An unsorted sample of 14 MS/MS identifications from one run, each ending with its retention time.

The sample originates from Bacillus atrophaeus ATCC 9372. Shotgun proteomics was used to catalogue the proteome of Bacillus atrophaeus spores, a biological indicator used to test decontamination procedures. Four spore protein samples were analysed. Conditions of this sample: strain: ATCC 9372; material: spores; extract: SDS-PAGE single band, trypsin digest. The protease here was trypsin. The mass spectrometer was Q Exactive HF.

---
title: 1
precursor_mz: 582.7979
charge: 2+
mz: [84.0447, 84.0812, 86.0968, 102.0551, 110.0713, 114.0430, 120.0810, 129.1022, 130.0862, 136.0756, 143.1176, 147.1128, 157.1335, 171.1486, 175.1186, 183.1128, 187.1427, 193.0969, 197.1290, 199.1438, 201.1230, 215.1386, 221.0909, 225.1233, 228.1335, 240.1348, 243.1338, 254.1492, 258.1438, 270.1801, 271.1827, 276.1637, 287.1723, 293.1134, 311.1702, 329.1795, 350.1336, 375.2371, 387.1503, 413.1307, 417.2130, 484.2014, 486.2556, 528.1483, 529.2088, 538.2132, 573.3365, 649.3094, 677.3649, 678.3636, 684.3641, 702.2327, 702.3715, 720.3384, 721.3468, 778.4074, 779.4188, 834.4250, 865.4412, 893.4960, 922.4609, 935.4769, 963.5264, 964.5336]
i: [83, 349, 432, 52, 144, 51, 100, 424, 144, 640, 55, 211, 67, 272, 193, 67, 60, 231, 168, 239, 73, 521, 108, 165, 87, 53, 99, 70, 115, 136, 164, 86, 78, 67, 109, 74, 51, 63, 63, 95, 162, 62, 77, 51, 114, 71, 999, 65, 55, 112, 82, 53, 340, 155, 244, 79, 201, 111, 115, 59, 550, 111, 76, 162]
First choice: ELGYEPTVTR - very strong
Matched peaks:
* 175.1186 = y1
* 276.1637 = y2
* 375.2371 = y3
* 573.3365 = y5
* 287.1723 = y5²⁺
* 702.3715 = y6
* 865.4412 = y7
* 922.4609 = y8
* 243.1338 = b2
* 684.3641 = y6-H2O
* 225.1233 = b2-H2O
* 102.0551 = a1
* 215.1386 = a2
* 183.1128 = TV-H2O internal
* 193.0969 = GY-CO internal
* 201.1230 = TV internal
* 221.0909 = GY internal
* 293.1134 = YE internal
* 350.1336 = GYE internal
* 84.0447 = imm(E-H2O)
* 86.0968 = imm(L/I)
* 136.0756 = imm(Y)
Eluted at 58.0 min

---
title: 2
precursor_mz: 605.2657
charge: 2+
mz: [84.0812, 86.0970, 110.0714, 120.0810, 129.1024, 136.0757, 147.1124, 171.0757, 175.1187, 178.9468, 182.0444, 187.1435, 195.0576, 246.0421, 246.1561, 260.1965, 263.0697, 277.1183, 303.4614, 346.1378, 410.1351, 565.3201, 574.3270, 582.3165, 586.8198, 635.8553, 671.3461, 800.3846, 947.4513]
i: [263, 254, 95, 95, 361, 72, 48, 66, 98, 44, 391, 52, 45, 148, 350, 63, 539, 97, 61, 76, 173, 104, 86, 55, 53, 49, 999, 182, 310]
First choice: DM[Oxidation]FEPAAADAR - very strong
Matched peaks:
* 175.1187 = y1
* 246.1561 = y2
* 671.3461 = y7
* 800.3846 = y8
* 947.4513 = y9
* 263.0697 = b2
* 410.1351 = b3
* 346.1378 = b3-CH4SO
* 277.1183 = FE internal
* 120.0810 = imm(F)
Eluted at 51.8 min

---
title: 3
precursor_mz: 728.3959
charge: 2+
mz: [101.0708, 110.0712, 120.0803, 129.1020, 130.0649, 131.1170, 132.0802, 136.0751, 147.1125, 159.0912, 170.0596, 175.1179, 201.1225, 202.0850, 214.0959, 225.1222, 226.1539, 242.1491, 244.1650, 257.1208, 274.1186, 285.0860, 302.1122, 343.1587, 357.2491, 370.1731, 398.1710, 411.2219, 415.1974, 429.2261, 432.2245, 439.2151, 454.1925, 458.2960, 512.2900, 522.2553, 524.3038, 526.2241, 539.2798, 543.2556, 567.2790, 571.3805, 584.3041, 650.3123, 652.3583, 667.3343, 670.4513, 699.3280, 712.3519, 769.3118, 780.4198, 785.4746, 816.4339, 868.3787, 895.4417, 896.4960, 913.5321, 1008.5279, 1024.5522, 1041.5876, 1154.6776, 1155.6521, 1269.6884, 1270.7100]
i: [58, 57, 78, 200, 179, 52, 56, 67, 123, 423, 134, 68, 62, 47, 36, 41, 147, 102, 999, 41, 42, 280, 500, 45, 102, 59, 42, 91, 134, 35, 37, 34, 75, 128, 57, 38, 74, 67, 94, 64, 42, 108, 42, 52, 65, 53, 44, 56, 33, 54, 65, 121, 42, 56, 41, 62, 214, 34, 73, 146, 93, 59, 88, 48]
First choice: WDLQQDVITIPK - very strong
Matched peaks:
* 147.1125 = y1
* 244.1650 = y2
* 357.2491 = y3
* 458.2960 = y4
* 571.3805 = y5
* 670.4513 = y6
* 785.4746 = y7
* 913.5321 = y8
* 1041.5876 = y9
* 1154.6776 = y10
* 302.1122 = b2
* 415.1974 = b3
* 543.2556 = b4
* 129.1020 = y1-H2O
* 226.1539 = y2-H2O
* 512.2900 = y9-H2O²⁺
* 526.2241 = b4-NH3
* 769.3118 = b6-NH3
* 868.3787 = b7-NH3
* 274.1186 = a2
* 242.1491 = LQ internal
* 343.1587 = QDV internal
* 101.0708 = imm(Q)
* 159.0912 = imm(W)
Eluted at 109.0 min

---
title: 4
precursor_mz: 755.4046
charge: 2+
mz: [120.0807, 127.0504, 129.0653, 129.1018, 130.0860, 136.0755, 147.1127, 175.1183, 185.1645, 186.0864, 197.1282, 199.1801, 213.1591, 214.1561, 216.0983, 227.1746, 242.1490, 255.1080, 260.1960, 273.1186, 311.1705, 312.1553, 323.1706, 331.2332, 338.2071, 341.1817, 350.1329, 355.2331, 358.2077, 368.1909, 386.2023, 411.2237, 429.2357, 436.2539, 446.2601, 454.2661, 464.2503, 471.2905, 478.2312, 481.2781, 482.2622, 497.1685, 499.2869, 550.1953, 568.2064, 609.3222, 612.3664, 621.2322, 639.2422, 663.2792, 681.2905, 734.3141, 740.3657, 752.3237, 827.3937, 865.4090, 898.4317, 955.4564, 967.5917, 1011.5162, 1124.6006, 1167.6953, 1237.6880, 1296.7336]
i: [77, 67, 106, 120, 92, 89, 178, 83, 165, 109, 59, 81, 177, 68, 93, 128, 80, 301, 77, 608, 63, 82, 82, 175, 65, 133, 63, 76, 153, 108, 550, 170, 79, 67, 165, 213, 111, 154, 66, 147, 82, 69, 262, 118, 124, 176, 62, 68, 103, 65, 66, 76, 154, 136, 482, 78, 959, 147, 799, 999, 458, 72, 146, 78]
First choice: GSQLLIASMYDAIK - very strong
Matched peaks:
* 147.1127 = y1
* 260.1960 = y2
* 331.2332 = y3
* 446.2601 = y4
* 609.3222 = y5
* 740.3657 = y6
* 827.3937 = y7
* 898.4317 = y8
* 1011.5162 = y9
* 1124.6006 = y10
* 1237.6880 = y11
* 273.1186 = b3
* 386.2023 = b4
* 499.2869 = b5
* 612.3664 = b6
* 129.1018 = y1-H2O
* 130.0860 = y1-NH3
* 429.2357 = y4-NH3
* 127.0504 = b2-H2O
* 255.1080 = b3-H2O
* 368.1909 = b4-H2O
* 481.2781 = b5-H2O
* 482.2622 = b5-NH3
* 358.2077 = a4
* 471.2905 = a5
* 199.1801 = LL-CO internal
* 214.1561 = QL-CO internal
* 216.0983 = SQ internal
* 227.1746 = LL internal
* 242.1490 = QL internal
* 350.1329 = YDA internal
* 355.2331 = QLL internal
* 497.1685 = SMYD internal
* 136.0755 = imm(Y)
Eluted at 111.8 min

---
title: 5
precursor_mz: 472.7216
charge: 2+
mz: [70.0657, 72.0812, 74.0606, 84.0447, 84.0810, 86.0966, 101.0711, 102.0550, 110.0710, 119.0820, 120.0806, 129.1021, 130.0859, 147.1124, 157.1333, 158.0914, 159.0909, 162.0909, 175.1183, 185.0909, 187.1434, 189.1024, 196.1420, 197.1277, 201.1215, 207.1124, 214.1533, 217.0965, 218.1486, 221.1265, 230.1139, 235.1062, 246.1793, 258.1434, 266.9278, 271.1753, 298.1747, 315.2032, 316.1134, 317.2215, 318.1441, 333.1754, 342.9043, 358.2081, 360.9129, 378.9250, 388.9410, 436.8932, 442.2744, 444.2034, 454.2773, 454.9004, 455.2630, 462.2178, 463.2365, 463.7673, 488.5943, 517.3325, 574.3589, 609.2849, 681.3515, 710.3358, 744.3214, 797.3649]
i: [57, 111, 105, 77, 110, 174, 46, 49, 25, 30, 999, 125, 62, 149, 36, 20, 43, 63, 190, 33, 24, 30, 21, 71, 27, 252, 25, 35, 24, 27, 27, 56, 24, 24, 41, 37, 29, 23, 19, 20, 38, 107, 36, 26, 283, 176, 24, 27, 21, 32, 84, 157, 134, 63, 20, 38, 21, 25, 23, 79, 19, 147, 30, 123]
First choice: FSTFEGEK - very strong
Matched peaks:
* 147.1124 = y1
* 333.1754 = y3
* 462.2178 = y4
* 609.2849 = y5
* 710.3358 = y6
* 797.3649 = y7
* 235.1062 = b2
* 129.1021 = y1-H2O
* 130.0859 = y1-NH3
* 258.1434 = y2-H2O
* 444.2034 = y4-H2O
* 217.0965 = b2-H2O
* 318.1441 = b3-H2O
* 207.1124 = a2
* 316.1134 = EGE internal
* 74.0606 = imm(T)
* 84.0447 = imm(E-H2O)
* 84.0810 = imm(K-NH3)
* 102.0550 = imm(E)
* 120.0806 = imm(F)
Eluted at 44.0 min

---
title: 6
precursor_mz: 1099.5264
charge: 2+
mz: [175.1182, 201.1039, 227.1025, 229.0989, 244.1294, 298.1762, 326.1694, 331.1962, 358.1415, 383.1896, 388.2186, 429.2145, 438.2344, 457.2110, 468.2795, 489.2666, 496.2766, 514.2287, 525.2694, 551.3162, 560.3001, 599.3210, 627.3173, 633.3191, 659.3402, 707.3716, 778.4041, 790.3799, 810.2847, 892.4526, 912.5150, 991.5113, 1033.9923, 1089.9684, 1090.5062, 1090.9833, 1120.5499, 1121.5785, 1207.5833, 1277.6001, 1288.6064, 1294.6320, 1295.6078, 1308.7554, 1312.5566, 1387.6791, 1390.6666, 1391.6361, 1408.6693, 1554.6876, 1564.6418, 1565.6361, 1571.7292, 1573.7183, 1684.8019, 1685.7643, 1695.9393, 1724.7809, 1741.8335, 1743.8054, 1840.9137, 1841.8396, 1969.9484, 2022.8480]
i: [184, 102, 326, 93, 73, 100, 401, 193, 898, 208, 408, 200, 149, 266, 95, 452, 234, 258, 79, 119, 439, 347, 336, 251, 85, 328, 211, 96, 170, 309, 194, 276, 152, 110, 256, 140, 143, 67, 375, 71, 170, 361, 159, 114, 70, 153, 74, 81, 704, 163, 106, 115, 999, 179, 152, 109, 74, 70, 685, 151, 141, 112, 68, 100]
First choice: MPEVGIYNSSEVNAFATGPSK - very strong
Matched peaks:
* 331.1962 = y3
* 388.2186 = y4
* 489.2666 = y5
* 560.3001 = y6
* 707.3716 = y7
* 778.4041 = y8
* 892.4526 = y9
* 991.5113 = y10
* 1120.5499 = y11
* 1207.5833 = y12
* 1294.6320 = y13
* 1408.6693 = y14
* 1571.7292 = y15
* 1684.8019 = y16
* 1741.8335 = y17
* 1840.9137 = y18
* 1969.9484 = y19
* 1033.9923 = y20²⁺
* 229.0989 = b2
* 358.1415 = b3
* 457.2110 = b4
* 514.2287 = b5
* 627.3173 = b6
* 790.3799 = b7
* 1277.6001 = y13-NH3
* 1390.6666 = y14-H2O
* 1391.6361 = y14-NH3
* 1554.6876 = y15-NH3
* 1724.7809 = y17-NH3
* 1288.6064 = b12-H2O
* 201.1039 = a2
* 429.2145 = a4
* 599.3210 = a6
* 1090.5062 = prec-H2O²⁺
* 227.1025 = PE internal
* 326.1694 = PEV internal
* 383.1896 = PEVG internal
* 496.2766 = PEVGI internal
* 659.3402 = PEVGIY internal
Eluted at 101.9 min

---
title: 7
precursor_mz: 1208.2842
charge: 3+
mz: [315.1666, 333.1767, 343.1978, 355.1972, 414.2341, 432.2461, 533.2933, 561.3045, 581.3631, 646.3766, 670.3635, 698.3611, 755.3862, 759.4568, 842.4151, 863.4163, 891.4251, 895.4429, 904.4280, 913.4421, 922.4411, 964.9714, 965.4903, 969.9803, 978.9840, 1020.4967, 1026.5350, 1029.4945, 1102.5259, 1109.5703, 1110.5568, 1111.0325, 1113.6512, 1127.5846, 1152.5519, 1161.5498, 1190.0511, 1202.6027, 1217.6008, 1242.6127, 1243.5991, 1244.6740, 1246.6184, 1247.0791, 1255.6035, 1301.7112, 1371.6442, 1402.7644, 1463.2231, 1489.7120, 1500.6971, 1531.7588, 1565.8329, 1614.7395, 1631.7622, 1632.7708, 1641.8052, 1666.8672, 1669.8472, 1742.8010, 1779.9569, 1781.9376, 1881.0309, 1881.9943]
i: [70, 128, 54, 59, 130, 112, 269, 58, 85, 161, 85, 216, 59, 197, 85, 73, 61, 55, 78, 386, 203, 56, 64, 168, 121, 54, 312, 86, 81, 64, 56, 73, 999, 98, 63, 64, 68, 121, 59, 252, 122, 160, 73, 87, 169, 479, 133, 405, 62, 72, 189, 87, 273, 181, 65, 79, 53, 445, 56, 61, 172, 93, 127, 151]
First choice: LTQAFHGSAITDEENKTITYTGMPSGILLTVEGK - very strong
Matched peaks:
* 333.1767 = y3
* 432.2461 = y4
* 533.2933 = y5
* 646.3766 = y6
* 759.4568 = y7
* 1113.6512 = y11
* 1244.6740 = y12
* 1301.7112 = y13
* 1402.7644 = y14
* 1565.8329 = y15
* 1666.8672 = y16
* 1779.9569 = y17
* 1881.0309 = y18
* 1463.2231 = y28²⁺
* 1531.7588 = y29²⁺
* 343.1978 = b3
* 414.2341 = b4
* 561.3045 = b5
* 698.3611 = b6
* 755.3862 = b7
* 842.4151 = b8
* 913.4421 = b9
* 1026.5350 = b10
* 1127.5846 = b11
* 1242.6127 = b12
* 1371.6442 = b13
* 1500.6971 = b14
* 1614.7395 = b15
* 922.4411 = b17²⁺
* 978.9840 = b18²⁺
* 1029.4945 = b19²⁺
* 1111.0325 = b20²⁺
* 1161.5498 = b21²⁺
* 1255.6035 = b23²⁺
* 315.1666 = y3-H2O
* 895.4429 = b9-H2O
* 1109.5703 = b11-H2O
* 1110.5568 = b11-NH3
* 863.4163 = b16-NH3²⁺
* 969.9803 = b18-H2O²⁺
* 1020.4967 = b19-H2O²⁺
* 1102.5259 = b20-NH3²⁺
* 1152.5519 = b21-H2O²⁺
* 1247.0791 = b23-NH3²⁺
* 670.3635 = a6
* 1202.6027 = prec-NH3³⁺
* 355.1972 = PSGI internal
* 581.3631 = PSGILL internal
Eluted at 107.8 min

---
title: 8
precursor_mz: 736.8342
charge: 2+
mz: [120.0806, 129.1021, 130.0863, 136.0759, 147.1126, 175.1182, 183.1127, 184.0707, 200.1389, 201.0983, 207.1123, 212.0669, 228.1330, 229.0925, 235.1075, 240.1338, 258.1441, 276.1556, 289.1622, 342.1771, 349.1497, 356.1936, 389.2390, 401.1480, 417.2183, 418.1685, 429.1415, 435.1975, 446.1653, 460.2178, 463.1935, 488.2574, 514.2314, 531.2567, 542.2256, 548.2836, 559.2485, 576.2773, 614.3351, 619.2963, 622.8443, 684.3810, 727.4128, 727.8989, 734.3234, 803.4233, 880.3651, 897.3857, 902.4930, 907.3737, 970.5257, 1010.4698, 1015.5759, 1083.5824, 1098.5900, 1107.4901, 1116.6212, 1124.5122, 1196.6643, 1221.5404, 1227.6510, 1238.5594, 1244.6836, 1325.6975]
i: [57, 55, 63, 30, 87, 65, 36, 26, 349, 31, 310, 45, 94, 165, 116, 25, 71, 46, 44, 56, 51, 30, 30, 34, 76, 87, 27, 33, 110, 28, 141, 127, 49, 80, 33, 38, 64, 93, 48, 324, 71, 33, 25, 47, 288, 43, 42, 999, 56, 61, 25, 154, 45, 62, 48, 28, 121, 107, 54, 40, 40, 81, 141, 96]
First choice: SFNNIYDMAQNR - very strong
Matched peaks:
* 175.1182 = y1
* 289.1622 = y2
* 417.2183 = y3
* 488.2574 = y4
* 619.2963 = y5
* 734.3234 = y6
* 897.3857 = y7
* 1010.4698 = y8
* 1124.5122 = y9
* 1238.5594 = y10
* 235.1075 = b2
* 349.1497 = b3
* 463.1935 = b4
* 576.2773 = b5
* 880.3651 = y7-NH3
* 1107.4901 = y9-NH3
* 1221.5404 = y10-NH3
* 446.1653 = b4-NH3
* 559.2485 = b5-NH3
* 207.1123 = a2
* 435.1975 = a4
* 548.2836 = a5
* 201.0983 = NN-CO internal
* 229.0925 = NN internal
* 342.1771 = NNI internal
* 120.0806 = imm(F)
* 136.0759 = imm(Y)
Likely co-fragmented peptide: NIQTIVREELEK, 2+, precursor 736.41. Ions: y1 147.1126, b2 228.1330, y2 276.1556, b3 356.1936, y3 389.2390, y6 803.4233, y7 902.4930, y8 1015.5759, b9 1083.5824, y9 1116.6212, b10 1196.6643, y10 1244.6836, b11 1325.6975
Eluted at 82.0 min

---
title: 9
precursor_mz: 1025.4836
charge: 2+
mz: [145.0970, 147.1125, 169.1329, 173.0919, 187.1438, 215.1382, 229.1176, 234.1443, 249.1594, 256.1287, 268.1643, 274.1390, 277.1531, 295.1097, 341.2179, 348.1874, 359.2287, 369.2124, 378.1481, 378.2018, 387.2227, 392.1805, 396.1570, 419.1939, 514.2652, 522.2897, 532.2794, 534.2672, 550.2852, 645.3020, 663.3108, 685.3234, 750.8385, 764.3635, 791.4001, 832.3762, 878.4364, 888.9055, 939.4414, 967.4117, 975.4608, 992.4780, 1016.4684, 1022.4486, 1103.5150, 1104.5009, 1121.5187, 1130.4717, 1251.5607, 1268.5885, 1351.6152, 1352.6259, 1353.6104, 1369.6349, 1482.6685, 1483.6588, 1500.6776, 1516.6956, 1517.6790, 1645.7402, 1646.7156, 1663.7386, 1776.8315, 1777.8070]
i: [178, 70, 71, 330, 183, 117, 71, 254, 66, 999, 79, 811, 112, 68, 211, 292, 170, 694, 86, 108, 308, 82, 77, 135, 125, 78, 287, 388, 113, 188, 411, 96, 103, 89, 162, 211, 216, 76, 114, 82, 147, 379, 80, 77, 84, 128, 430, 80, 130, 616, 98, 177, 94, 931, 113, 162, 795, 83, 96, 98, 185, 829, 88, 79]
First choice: TATIYMTFENSKEWNSK - very strong
Matched peaks:
* 147.1125 = y1
* 234.1443 = y2
* 348.1874 = y3
* 534.2672 = y4
* 663.3108 = y5
* 791.4001 = y6
* 878.4364 = y7
* 992.4780 = y8
* 1121.5187 = y9
* 1268.5885 = y10
* 1369.6349 = y11
* 685.3234 = y11²⁺
* 1500.6776 = y12
* 750.8385 = y12²⁺
* 1663.7386 = y13
* 832.3762 = y13²⁺
* 1776.8315 = y14
* 939.4414 = y15²⁺
* 173.0919 = b2
* 274.1390 = b3
* 387.2227 = b4
* 550.2852 = b5
* 1516.6956 = b13
* 645.3020 = y5-H2O
* 1103.5150 = y9-H2O
* 1104.5009 = y9-NH3
* 1251.5607 = y10-NH3
* 1351.6152 = y11-H2O
* 1482.6685 = y12-H2O
* 1483.6588 = y12-NH3
* 1645.7402 = y13-H2O
* 1646.7156 = y13-NH3
* 256.1287 = b3-H2O
* 369.2124 = b4-H2O
* 532.2794 = b5-H2O
* 764.3635 = b7-H2O
* 145.0970 = a2
* 359.2287 = a4
* 522.2897 = a5
* 1016.4684 = prec-H2O²⁺
* 187.1438 = TI-CO internal
* 215.1382 = TI internal
* 249.1594 = IY-CO internal
* 277.1531 = IY internal
* 295.1097 = YM internal
* 378.1481 = YMT-H2O internal
* 378.2018 = TIY internal
* 396.1570 = YMT internal
Eluted at 84.5 min

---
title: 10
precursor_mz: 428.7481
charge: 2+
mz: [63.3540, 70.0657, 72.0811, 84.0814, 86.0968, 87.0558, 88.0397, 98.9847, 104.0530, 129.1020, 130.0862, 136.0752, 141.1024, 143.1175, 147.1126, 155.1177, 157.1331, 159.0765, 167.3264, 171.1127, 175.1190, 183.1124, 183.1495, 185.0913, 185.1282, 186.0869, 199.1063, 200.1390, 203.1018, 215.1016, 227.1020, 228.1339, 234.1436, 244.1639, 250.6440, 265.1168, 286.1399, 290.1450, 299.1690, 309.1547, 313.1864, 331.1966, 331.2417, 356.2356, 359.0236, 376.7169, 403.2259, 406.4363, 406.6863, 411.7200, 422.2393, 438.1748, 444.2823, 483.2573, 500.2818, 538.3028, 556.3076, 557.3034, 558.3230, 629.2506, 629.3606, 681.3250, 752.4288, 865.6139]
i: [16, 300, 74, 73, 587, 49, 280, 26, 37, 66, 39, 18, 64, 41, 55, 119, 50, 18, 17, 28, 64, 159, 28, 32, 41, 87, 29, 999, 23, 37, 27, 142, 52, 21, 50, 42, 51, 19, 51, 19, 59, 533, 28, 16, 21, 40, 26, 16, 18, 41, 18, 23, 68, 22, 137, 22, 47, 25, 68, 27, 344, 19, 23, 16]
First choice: NIANLPSK - very strong
Matched peaks:
* 147.1126 = y1
* 234.1436 = y2
* 331.1966 = y3
* 444.2823 = y4
* 558.3230 = y5
* 629.3606 = y6
* 228.1339 = b2
* 299.1690 = b3
* 129.1020 = y1-H2O
* 130.0862 = y1-NH3
* 313.1864 = y3-H2O
* 87.0558 = a1
* 200.1390 = a2
* 157.1331 = IA-CO internal
* 185.0913 = PS internal
* 185.1282 = IA internal
* 186.0869 = AN internal
* 70.0657 = imm(P)
* 84.0814 = imm(K-NH3)
* 86.0968 = imm(L/I)
Eluted at 42.6 min

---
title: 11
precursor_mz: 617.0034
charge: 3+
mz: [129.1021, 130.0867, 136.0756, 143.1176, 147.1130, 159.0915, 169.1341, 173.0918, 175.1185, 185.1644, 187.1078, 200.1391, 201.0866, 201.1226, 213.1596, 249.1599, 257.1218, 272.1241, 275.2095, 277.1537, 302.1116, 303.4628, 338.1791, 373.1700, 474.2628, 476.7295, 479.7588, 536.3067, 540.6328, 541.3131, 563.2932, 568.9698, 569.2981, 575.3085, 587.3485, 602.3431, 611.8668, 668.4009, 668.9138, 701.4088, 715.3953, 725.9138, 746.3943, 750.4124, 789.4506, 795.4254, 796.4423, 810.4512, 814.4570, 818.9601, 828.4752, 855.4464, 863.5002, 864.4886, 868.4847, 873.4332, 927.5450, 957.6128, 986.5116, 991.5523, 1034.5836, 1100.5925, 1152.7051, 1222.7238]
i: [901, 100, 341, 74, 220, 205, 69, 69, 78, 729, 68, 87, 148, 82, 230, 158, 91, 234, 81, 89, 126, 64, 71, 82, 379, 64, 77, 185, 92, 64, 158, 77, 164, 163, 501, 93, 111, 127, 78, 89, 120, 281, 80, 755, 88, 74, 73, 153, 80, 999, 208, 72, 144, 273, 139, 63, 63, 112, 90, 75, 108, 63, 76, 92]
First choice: GDVTKKEDLLYIANAAK - strong
Matched peaks:
* 147.1130 = y1
* 474.2628 = y5
* 587.3485 = y6
* 750.4124 = y7
* 863.5002 = y8
* 789.4506 = y14²⁺
* 272.1241 = b3
* 373.1700 = b4
* 873.4332 = b8
* 986.5116 = b9
* 129.1021 = y1-H2O
* 130.0867 = y1-NH3
* 200.1391 = y2-H2O
* 201.1226 = y2-NH3
* 715.3953 = b13-NH3²⁺
* 257.1218 = ANA internal
* 136.0756 = imm(Y)
Eluted at 68.5 min

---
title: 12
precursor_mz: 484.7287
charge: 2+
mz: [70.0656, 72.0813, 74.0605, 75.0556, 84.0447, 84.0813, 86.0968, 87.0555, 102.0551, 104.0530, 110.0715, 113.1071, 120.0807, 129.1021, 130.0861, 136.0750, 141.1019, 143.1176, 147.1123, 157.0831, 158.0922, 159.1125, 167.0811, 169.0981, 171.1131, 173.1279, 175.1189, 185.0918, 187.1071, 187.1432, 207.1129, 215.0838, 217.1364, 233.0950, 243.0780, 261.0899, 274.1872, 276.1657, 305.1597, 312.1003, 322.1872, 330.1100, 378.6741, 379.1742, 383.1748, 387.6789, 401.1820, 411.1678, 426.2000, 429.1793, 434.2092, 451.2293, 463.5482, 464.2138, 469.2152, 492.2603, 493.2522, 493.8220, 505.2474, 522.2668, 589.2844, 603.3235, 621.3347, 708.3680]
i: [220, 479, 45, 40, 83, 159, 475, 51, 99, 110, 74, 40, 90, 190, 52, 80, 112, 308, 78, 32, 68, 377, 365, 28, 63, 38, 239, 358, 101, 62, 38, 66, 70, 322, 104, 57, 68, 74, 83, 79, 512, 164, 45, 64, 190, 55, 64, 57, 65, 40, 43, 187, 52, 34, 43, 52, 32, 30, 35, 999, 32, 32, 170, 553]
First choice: EMSVAEFR - very strong
Matched peaks:
* 175.1189 = y1
* 322.1872 = y2
* 451.2293 = y3
* 522.2668 = y4
* 621.3347 = y5
* 708.3680 = y6
* 261.0899 = b2
* 158.0922 = y1-NH3
* 305.1597 = y2-NH3
* 603.3235 = y5-H2O
* 243.0780 = b2-H2O
* 330.1100 = b3-H2O
* 429.1793 = b4-H2O
* 102.0551 = a1
* 233.0950 = a2
* 143.1176 = VA-CO internal
* 159.1125 = SV-CO internal
* 169.0981 = SV-H2O internal
* 171.1131 = VA internal
* 187.1071 = SV internal
* 72.0813 = imm(V)
* 84.0447 = imm(E-H2O)
* 104.0530 = imm(M)
* 120.0807 = imm(F)
Eluted at 64.6 min

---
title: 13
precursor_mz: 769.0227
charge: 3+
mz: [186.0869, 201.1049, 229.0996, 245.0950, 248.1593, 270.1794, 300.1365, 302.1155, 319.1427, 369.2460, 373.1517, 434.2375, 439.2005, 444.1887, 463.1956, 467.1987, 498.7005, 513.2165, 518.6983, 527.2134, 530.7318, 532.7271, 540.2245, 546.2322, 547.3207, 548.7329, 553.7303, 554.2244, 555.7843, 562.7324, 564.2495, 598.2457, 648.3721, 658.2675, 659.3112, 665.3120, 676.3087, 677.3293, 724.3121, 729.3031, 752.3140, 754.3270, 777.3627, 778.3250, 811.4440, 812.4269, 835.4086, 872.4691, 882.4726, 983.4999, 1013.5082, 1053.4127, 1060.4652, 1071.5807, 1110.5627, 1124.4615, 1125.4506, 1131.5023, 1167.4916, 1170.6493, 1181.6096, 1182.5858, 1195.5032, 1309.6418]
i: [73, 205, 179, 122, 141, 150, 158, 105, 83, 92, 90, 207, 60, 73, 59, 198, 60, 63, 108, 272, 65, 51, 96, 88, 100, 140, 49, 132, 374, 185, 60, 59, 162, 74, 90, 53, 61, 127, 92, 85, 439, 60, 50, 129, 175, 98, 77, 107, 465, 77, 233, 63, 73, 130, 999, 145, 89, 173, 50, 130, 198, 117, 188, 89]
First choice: ANSGHPGMPM[Oxidation]GAAPMAYTLWTK - very strong
Matched peaks:
* 248.1593 = y2
* 434.2375 = y3
* 547.3207 = y4
* 648.3721 = y5
* 811.4440 = y6
* 882.4726 = y7
* 1013.5082 = y8
* 1110.5627 = y9
* 555.7843 = y9²⁺
* 1181.6096 = y10
* 1309.6418 = y12
* 777.3627 = y14²⁺
* 186.0869 = b2
* 467.1987 = b5
* 564.2495 = b6
* 752.3140 = b8
* 498.7005 = b10²⁺
* 1053.4127 = b11
* 527.2134 = b11²⁺
* 1124.4615 = b12
* 562.7324 = b12²⁺
* 1195.5032 = b13
* 598.2457 = b13²⁺
* 546.2322 = b6-H2O
* 518.6983 = b11-NH3²⁺
* 1060.4652 = b12-CH4SO
* 553.7303 = b12-H2O²⁺
* 554.2244 = b12-NH3²⁺
* 1131.5023 = b13-CH4SO
* 439.2005 = a5
* 724.3121 = a8
* 1167.4916 = a13
* 201.1049 = MP-CO internal
* 229.0996 = MP internal
* 245.0950 = PM[Oxidation] internal
* 300.1365 = APM internal
* 302.1155 = PM[Oxidation]G internal
* 373.1517 = PM[Oxidation]GA internal
* 444.1887 = PM[Oxidation]GAA internal
* 677.3293 = PMAYTL internal
Eluted at 90.6 min

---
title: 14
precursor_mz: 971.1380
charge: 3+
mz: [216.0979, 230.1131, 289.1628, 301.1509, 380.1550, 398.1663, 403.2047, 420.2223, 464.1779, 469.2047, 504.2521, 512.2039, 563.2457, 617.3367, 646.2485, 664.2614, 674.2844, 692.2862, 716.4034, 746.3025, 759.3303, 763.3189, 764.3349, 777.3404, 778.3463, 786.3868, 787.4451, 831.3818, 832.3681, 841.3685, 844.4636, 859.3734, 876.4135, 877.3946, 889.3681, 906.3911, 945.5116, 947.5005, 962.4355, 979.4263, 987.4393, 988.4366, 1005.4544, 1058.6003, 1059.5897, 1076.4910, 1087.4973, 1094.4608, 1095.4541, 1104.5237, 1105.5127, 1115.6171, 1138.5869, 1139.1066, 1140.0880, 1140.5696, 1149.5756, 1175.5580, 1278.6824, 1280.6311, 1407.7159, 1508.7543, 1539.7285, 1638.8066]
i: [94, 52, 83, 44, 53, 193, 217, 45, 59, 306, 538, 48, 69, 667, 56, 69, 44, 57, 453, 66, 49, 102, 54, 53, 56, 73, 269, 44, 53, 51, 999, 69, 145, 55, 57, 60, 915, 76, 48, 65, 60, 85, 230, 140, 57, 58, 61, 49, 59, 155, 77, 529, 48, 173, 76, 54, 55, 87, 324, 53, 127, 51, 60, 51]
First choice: VSNFDEALEVANNTEYGLTGAVITNNR - very strong
Matched peaks:
* 289.1628 = y2
* 403.2047 = y3
* 504.2521 = y4
* 617.3367 = y5
* 716.4034 = y6
* 787.4451 = y7
* 844.4636 = y8
* 945.5116 = y9
* 1058.6003 = y10
* 1115.6171 = y11
* 1278.6824 = y12
* 1407.7159 = y13
* 1508.7543 = y14
* 301.1509 = b3
* 563.2457 = b5
* 692.2862 = b6
* 763.3189 = b7
* 876.4135 = b8
* 1005.4544 = b9
* 1104.5237 = b10
* 1175.5580 = b11
* 674.2844 = b6-H2O
* 746.3025 = b7-NH3
* 859.3734 = b8-NH3
* 987.4393 = b9-H2O
* 988.4366 = b9-NH3
* 1087.4973 = b10-NH3
* 216.0979 = NT internal
* 230.1131 = TGA internal
* 464.1779 = SNFD internal
Eluted at 114.8 min